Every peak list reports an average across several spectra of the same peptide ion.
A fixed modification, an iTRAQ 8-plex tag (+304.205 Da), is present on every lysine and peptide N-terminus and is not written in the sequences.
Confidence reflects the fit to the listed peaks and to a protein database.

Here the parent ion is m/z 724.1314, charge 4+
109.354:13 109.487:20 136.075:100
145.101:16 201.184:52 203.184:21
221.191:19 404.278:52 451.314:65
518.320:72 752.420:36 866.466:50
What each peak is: 136.075 = imm. Y; 404.278 = b1; 451.314 = y1; 518.320 = b2; 752.420 = b4; 866.466 = b5
Candidate: VNYANISTNNYALDEVEEVK, probability 90%
Chemical formula: C113[13C]14H201N31[15N]2O43; Cleavages seen: 5 of 19; Order not fixed by the main ion series: Y3-A4, I6-V19

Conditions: The sample was prepared from Arabidopsis thaliana. Peptide fragmentation: HCD.